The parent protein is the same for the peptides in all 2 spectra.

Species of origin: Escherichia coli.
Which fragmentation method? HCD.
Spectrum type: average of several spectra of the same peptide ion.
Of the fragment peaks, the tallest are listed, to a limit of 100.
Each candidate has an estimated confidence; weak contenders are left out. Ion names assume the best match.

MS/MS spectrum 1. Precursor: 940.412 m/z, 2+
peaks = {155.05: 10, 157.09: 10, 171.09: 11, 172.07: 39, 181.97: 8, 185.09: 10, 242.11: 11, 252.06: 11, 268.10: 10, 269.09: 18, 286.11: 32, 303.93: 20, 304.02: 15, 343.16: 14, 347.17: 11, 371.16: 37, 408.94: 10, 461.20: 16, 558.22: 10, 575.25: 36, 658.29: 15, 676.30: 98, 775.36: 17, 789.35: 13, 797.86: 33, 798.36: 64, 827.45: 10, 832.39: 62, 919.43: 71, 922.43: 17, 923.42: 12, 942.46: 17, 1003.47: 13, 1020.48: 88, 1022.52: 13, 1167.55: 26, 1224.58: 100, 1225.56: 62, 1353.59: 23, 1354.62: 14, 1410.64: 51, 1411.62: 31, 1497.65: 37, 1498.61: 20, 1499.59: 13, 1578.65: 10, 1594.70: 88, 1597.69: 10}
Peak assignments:
  155.05 b2-NH3
  157.09 internal GV
  172.07 b2
  185.09 internal PS
  242.11 internal PSG
  268.10 b3-H2O
  269.09 b3-NH3
  286.11 b3
  347.17 y3
  371.16 internal PSGE
  461.20 y4
  558.22 y5-NH3
  575.25 y5
  658.29 y6-H2O
  676.30 y6
  775.36 y7
  789.35 y16-NH3^2
  797.86 y16^2
  798.36 y16^2+i
  832.39 y8
  919.43 y9
  1003.47 y10-NH3
  1020.48 y10
  1167.55 y11
  1224.58 y12
  1225.56 y12+i
  1353.59 y13
  1410.64 y14
  1411.62 y14+i
  1497.65 y15
  1594.70 y16
First choice: NGNPSGEGFTSGVTNNGRD, probability 0.99

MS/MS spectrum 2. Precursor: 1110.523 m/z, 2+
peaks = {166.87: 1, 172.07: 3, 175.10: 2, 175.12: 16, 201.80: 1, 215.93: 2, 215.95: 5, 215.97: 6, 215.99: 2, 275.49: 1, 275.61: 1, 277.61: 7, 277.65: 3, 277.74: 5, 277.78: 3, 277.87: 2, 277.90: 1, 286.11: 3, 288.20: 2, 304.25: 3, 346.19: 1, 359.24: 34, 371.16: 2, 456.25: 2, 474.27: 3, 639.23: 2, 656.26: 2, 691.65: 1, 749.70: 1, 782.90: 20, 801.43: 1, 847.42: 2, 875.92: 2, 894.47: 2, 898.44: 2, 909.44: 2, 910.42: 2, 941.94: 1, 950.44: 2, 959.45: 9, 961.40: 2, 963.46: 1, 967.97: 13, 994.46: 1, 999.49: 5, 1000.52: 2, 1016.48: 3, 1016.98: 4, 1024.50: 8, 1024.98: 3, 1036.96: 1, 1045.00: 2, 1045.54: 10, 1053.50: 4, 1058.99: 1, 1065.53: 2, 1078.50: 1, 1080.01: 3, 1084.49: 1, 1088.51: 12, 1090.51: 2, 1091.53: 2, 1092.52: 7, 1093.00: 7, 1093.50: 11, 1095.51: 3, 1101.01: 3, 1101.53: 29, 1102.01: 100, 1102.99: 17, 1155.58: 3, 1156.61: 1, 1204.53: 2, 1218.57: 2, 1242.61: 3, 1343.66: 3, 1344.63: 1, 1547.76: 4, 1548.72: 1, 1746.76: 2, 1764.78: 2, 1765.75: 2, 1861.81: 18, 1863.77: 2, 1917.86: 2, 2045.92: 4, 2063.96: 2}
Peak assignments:
  172.07 b2
  175.12 y1
  286.11 b3
  288.20 y2
  359.24 y3
  371.16 internal PSGE
  456.25 y4-H2O
  474.27 y4
  639.23 b7-NH3
  656.26 b7
  782.90 y15^2
  801.43 y7
  847.42 y16^2
  875.92 y17^2
  898.44 y8-NH3
  910.42 y18-H2O^2
  959.45 y19-NH3^2
  961.40 b10
  967.97 y19^2
  999.49 y9-NH3
  1016.48 y20-NH3^2
  1016.98 y20-NH3^2+i
  1024.98 y20^2
  1045.00 y21-NH3^2
  1053.50 y21^2
  1101.53 parent-H2O^2
  1102.01 parent-NH3^2
  1155.58 y11-NH3
  1204.53 b13
  1242.61 y12-NH3
  1343.66 y13-NH3
  1547.76 y15-NH3
  1746.76 b18
  1861.81 b19
  1917.86 y19-NH3
  2045.92 b21
First choice: NGNPSGEGFTSGVTNNGRDALR, probability 0.99

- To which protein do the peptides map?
  Outer membrane porin C (ompC, P06996).

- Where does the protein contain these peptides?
  NGNPSGEGFTSGVTNNGRD (174-192), NGNPSGEGFTSGVTNNGRDALR (174-195).

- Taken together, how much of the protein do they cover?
  22 of 367 residues; coverage 6%.